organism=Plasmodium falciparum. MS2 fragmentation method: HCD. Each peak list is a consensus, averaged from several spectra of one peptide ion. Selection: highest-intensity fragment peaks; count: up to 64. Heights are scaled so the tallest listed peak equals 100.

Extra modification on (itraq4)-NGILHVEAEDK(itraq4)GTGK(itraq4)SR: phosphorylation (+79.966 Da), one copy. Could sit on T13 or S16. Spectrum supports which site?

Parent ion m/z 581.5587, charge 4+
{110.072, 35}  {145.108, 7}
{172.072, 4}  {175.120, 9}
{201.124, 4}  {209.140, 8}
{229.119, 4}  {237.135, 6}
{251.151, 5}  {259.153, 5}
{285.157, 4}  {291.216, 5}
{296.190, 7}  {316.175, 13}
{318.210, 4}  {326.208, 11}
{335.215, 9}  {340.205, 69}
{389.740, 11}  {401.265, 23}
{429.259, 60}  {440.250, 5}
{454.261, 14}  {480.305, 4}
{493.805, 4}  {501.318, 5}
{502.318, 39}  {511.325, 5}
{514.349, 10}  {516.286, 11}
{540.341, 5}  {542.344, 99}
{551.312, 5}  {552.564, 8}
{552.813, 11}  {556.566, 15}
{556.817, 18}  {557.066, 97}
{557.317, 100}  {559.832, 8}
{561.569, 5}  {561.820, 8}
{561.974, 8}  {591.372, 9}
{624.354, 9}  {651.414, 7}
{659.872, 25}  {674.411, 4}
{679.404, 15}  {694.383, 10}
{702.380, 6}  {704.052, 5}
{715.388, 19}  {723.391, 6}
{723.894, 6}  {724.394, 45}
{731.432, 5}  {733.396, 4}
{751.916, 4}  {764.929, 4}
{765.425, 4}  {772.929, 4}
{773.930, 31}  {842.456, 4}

Site: T13. Peptide: (itraq4)-NGILHVEAEDK(itraq4)GT(ph)GK(itraq4)SR. Checked against y4^2+ at 296.190 and y4 at 591.372: T13 fits, no fit for S16.

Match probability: 0.90
Could also be: (itraq4)-NGILHVEAEDK(itraq4)GTGK(itraq4)S(ph)R 0.05
Marked peaks (first sequence):
  557.317 prec-98^4+ M+1
  542.344 b4
  557.066 prec-98^4+
  340.205 b5^2+
  429.259 b3
  724.394 y11-98^2+
  502.318 y7-98^2+
  110.072 H immonium
  773.930 y12-98^2+
  659.872 y10-98^2+
  401.265 a3
  679.404 b5
  454.261 b7^2+
  316.175 b2
  389.740 b6^2+
  514.349 a4
  175.120 y1
  624.354 y9-98^2+
  591.372 y4
  209.140 int. HV-28
  559.832 y8-98^2+
  296.190 y4^2+
  145.108 tag ion
  651.414 a5
  237.135 int. HV
  251.151 int. LH
  259.153 b1
  551.312 y7^2+
  731.432 y6-98
  842.456 y13-98^2+
  674.411 y5-98
  229.119 int. VE
  201.124 int. VE-28